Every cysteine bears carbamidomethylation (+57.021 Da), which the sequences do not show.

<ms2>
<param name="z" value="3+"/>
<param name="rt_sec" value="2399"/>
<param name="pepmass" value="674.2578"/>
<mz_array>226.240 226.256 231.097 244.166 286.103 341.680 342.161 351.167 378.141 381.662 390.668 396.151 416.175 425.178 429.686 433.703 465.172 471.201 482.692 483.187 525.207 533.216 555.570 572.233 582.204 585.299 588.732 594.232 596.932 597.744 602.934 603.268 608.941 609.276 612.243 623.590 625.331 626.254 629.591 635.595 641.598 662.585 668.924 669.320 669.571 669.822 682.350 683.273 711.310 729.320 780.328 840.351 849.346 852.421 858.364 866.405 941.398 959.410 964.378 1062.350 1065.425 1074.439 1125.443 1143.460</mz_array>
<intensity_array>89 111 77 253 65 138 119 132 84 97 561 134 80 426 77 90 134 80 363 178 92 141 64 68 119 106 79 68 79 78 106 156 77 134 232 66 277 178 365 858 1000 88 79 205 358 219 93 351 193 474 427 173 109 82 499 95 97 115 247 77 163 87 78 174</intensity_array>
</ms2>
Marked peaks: 231.097 = a2; 244.166 = y2; 341.680 = y7-98^2+; 378.141 = b3-18; 381.662 = y7-18^2+; 390.668 = y7^2+; 396.151 = b3; 425.178 = y8-98^2+; 429.686 = b7^2+; 465.172 = b4-18; 471.201 = b8-18^2+; 482.692 = y9-98^2+; 483.187 = b4; 525.207 = y4; 533.216 = y10-98^2+; 572.233 = b10-98^2+; 582.204 = y10^2+; 585.299 = y6-98; 612.243 = b5-18; 626.254 = y5; 641.598 = parent-98^3+; 682.350 = y7-98; 683.273 = y6; 711.310 = b6-18; 729.320 = b6; 780.328 = y7; 840.351 = b7-18; 849.346 = y8-98; 858.364 = b7; 941.398 = b8-18; 959.410 = b8; 964.378 = y9-98; 1062.350 = y9; 1065.425 = y10-98; 1074.439 = b9; 1143.460 = b10-98
Possible peptides: {"EEHSFVETDS(ph)PGTNS(ph)PK": "near certain, 98%"}
Modifications: phosphorylation on S10 and phosphorylation on S15 | Calculated monoisotopic mass: 2019.7500 Da | Mass error: +0.8 ppm | Share of listed intensity explained: 65% | Bond coverage: 11 of 16 | Neutral mass: 2019.752 Da | Order not shown by the fragments: E1-H3, F5-V6, N14-S15, P16-K17

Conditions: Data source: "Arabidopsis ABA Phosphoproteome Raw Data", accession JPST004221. The sample was prepared from Arabidopsis thaliana. Sample details: strain: Col-0; genotype: wild type; material: shoot; treatment: abscisic acid (ABA); dose: 50 µM; time: 90 min; extract: phosphopeptide enrichment (HAMMOC). Digestion was done with trypsin. MS instrument: Q Exactive | fragmentation: HCD.